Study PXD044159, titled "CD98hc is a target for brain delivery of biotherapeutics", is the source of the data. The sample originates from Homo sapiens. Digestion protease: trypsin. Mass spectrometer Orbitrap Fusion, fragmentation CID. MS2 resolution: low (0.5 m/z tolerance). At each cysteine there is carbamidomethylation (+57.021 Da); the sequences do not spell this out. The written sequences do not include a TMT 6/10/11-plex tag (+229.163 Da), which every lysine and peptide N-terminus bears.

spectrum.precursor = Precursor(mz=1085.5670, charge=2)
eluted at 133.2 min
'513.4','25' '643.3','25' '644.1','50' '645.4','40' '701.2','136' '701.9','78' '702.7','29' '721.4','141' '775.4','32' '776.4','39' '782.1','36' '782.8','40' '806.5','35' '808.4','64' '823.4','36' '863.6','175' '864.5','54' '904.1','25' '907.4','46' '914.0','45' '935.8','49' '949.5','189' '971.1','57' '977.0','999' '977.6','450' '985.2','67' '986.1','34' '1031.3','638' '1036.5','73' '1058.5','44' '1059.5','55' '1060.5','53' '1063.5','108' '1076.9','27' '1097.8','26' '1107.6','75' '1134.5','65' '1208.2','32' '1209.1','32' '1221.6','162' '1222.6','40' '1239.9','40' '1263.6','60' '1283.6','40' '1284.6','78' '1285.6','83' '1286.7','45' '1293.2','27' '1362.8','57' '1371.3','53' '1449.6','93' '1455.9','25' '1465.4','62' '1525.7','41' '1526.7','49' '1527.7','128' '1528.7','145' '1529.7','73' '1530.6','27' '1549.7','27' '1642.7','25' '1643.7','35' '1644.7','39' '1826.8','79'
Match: NPGFYVEANPMPTFK - 90%
Modifications: only the fixed ones
Error: -6.4 ppm
Share of listed intensity explained: 27%
From protein: 1-phosphatidylinositol 4,5-bisphosphate phosphodiesterase gamma-1 (PLCG1, P19174)
Species: Homo sapiens
Measured neutral mass: 2169.119 Da
Peaks accounted for: y4 (721.4), y6 +PM (949.5), y7 +N (1063.5), y8 +A (1134.5), y9 +E (1263.6), y10 +V (1362.8), y11 +Y (1525.7), y14 +PGF (1826.8), y14 2+ (914.0), b4 (645.4), b5 +Y (808.4), b6 +V (907.4), b7 +E (1036.5), b8 +A (1107.6), b9 +N (1221.6), b11 +PM (1449.6), b12-H2O (1528.7), b9 isotope (1222.6), y11 isotope (1526.7)